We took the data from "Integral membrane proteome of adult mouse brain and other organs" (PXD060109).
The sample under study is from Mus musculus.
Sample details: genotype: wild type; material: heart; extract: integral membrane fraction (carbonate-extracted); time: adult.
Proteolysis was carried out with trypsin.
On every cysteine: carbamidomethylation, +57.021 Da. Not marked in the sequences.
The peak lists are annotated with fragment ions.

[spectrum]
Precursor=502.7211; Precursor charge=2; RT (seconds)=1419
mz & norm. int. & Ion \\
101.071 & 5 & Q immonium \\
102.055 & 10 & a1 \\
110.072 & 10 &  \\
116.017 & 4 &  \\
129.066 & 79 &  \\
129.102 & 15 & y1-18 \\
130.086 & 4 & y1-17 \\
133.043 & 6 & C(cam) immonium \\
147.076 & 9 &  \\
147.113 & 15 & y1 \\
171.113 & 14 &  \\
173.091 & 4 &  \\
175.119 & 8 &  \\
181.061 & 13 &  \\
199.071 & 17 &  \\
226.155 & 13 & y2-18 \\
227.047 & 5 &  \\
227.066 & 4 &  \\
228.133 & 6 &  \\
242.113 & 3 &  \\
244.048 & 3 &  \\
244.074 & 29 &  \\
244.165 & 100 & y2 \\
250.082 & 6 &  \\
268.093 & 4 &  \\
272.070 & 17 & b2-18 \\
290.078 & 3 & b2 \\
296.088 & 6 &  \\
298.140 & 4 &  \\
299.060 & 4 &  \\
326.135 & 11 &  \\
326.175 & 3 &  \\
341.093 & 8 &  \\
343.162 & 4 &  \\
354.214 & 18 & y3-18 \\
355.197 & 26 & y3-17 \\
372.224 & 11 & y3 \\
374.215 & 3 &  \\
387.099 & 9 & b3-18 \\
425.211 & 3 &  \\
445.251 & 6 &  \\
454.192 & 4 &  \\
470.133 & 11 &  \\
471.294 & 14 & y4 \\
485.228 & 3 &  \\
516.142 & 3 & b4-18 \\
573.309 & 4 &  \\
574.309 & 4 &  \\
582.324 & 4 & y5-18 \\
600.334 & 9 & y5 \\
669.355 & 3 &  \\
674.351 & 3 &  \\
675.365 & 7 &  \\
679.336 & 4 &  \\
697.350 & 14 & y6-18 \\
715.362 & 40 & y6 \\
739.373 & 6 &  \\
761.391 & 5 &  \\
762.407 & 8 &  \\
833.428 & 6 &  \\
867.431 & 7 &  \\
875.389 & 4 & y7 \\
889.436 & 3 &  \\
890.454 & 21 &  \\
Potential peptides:
* ECS[+27.9949]EVQPK - 90%
Modified residues: formylation on S3
Calculated mass: 1003.4281 Da
Precursor mass error: -0.4 ppm
Cleavages seen: 7 of 7
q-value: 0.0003
Source protein: NADH dehydrogenase [ubiquinone] 1 alpha subcomplex subunit 2 (Ndufa2, Q9CQ75)
Species: Mus musculus
Neutral mass: 1003.428 Da
Order not shown by the fragments: none